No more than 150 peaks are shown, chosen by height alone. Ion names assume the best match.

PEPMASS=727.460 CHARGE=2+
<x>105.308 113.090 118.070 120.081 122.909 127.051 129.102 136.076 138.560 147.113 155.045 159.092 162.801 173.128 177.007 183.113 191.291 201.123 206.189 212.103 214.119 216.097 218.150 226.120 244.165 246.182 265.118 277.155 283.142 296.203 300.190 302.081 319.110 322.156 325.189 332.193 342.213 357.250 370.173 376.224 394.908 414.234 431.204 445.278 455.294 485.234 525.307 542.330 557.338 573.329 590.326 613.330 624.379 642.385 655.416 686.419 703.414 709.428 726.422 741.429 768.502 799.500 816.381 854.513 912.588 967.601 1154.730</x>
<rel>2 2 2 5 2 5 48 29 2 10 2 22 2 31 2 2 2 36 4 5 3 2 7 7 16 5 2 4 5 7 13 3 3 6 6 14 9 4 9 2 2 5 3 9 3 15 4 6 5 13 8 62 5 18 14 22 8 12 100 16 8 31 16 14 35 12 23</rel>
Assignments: 147.113 -> y1 | 218.150 -> y2 | 332.193 -> y3 | 445.278 -> y4 | 573.329 -> y5 | 686.419 -> y6 | 799.500 -> y7 | 912.588 -> y8 | 1154.730 -> y10 | 201.123 -> b2 | 300.190 -> b3 | 414.234 -> b4 | 542.330 -> b5 | 655.416 -> b6 | 768.502 -> b7 | 129.102 -> y1-H2O | 183.113 -> b2-H2O | 525.307 -> b5-NH3 | 173.128 -> a2 | 342.213 -> VNK internal
Sequences that fit:
1) SIVNKILIQLNAK: very strong, 99%
Mods: none
Elemental formula: C66H120N18O18
Monoisotopic mass: 1452.9028 Da
Share of listed intensity explained: 42%
Precursor neutral mass: 1452.905 Da

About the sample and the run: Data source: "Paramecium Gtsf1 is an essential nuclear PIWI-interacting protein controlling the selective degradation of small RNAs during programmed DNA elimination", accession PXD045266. Sample species: Paramecium triaurelia. Sample conditions: strain: 51; material: whole cells; time: about 1.5 h before onset of autogamy; extract: anti-FLAG immunoprecipitation. Protein cleavage by trypsin. Mass spectrometer used: LTQ Orbitrap Elite.